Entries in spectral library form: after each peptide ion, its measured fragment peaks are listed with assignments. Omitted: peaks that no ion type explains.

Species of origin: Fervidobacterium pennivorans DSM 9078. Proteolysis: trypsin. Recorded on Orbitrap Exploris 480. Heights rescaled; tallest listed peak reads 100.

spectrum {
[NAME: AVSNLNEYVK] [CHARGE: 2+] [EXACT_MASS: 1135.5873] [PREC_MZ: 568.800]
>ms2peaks
129.102 20% [y1-H2O] / 130.086 8% [y1-NH3] / 136.075 7% [immonium Y] / 143.118 100% [a2] / 147.113 16% [y1] / 171.113 30% [b2]
200.139 3% [internal NL-CO] / 202.082 9% [internal SN] / 228.134 3% [internal NL] / 244.093 5% [internal NE] / 246.181 5% [y2] / 258.144 3% [b3]
315.166 3% [internal SNL] / 407.155 6% [internal NEY] / 409.244 9% [y3] / 538.286 5% [y4] / 652.329 13% [y5] / 765.413 10% [y6]
862.436 2% [y7-NH3] / 879.456 9% [y7] / 948.485 2% [y8-H2O] / 949.464 5% [y8-NH3] / 966.488 46% [y8]
}
Certainty: very high

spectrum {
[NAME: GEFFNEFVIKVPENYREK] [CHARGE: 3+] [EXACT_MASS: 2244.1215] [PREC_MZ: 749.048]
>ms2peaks
120.081 100% [immonium F] / 129.102 38% [y1-H2O] / 136.076 11% [immonium Y] / 159.076 20% [a2] / 187.071 22% [b2] / 197.128 12% [internal VP]
242.185 10% [internal IK] / 244.094 5% [internal NE] / 247.143 5% [internal FV] / 334.139 15% [b3] / 391.161 14% [internal FNE] / 468.236 11% [y7(2+)]
490.230 7% [internal NEFV] / 538.227 5% [internal EFFN] / 581.817 5% [y9(2+)] / 709.367 7% [y5] / 761.417 8% [y12(2+)] / 825.953 6% [y13(2+)]
882.969 10% [y14(2+)] / 935.456 85% [y7] / 956.488 12% [y15(2+)] / 1030.034 10% [y16(2+)] / 1034.526 29% [y8] / 1162.618 22% [y9]
1275.707 13% [y10] / 1374.782 7% [y11]
}
Certainty: very high

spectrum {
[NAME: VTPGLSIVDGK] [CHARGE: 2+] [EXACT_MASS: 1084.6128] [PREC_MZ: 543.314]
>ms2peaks
129.102 100% [y1-H2O] / 130.086 36% [y1-NH3] / 147.113 47% [y1] / 173.128 47% [a2] / 201.123 34% [b2] / 204.134 31% [y2]
268.166 15% [internal PGL] / 319.161 14% [y3] / 355.198 10% [b4] / 418.230 15% [y4] / 443.256 65% [y9(2+)] / 618.345 30% [y6]
731.431 17% [y7] / 788.452 47% [y8] / 885.503 58% [y9]
}
Certainty: very high

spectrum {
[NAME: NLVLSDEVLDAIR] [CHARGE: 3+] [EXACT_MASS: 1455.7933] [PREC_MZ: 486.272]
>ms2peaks
158.092 10% [y1-NH3] / 175.119 38% [y1] / 200.139 51% [a2] / 228.134 33% [b2] / 327.202 44% [b3] / 332.107 10% [internal SDE]
359.239 39% [y3] / 474.268 80% [y4] / 587.353 100% [y5] / 686.424 11% [y6] / 1017.512 14% [y9]
}
Certainty: very high

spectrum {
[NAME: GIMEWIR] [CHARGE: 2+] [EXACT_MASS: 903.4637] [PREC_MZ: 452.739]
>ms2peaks
143.118 100% [a2] / 158.092 4% [y1-NH3] / 159.091 8% [immonium W] / 171.113 15% [b2] / 175.119 32% [y1] / 233.096 7% [internal ME-CO]
261.090 7% [internal ME] / 271.176 6% [y2-NH3] / 288.203 6% [y2] / 300.169 1% [internal WI] / 302.152 1% [b3] / 316.130 1% [internal EW]
443.734 1% [parent-H2O(2+)] / 447.168 5% [internal MEW] / 457.257 4% [y3-NH3] / 474.282 29% [y3] / 585.312 4% [y4-H2O] / 603.324 34% [y4]
716.354 2% [y5-H2O] / 717.345 2% [y5-NH3] / 734.364 69% [y5]
}
Certainty: very high

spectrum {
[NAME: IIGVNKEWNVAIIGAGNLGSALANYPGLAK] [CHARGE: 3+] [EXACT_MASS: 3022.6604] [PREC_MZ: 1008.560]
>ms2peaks
129.102 12% [y1-H2O] / 147.112 11% [y1] / 159.091 16% [immonium W] / 171.113 7% [internal IG] / 186.123 12% [internal VN-CO] / 199.180 38% [a2]
214.118 11% [internal VN] / 218.150 15% [y2] / 227.175 24% [b2] / 268.165 7% [internal PGL] / 284.196 17% [b3] / 285.155 8% [internal NVA]
339.203 9% [internal PGLA] / 485.308 100% [y5] / 527.786 11% [b9(2+)] / 528.288 11% [b9(2+) 13C] / 577.322 17% [b10(2+)] / 604.327 8% [b11-NH3(2+)]
612.840 33% [b11(2+)] / 648.370 27% [y6] / 669.381 11% [b12(2+)] / 754.450 12% [b7] / 762.414 26% [y7] / 833.450 43% [y8]
932.026 10% [b18(2+)] / 940.524 10% [b8] / 946.535 32% [y9] / 1017.570 22% [y10] / 1054.570 16% [b9] / 1104.604 19% [y11]
1153.634 17% [b10] / 1161.625 82% [y12] / 1207.647 7% [b11-NH3] / 1224.673 42% [b11] / 1274.710 13% [y13] / 1320.722 7% [b12-NH3]
1337.753 30% [b12] / 1388.758 9% [y14] / 1445.773 19% [y15] / 1450.838 15% [b13] / 1556.809 13% [y17-NH3] / 1573.832 23% [y17]
}
Certainty: very high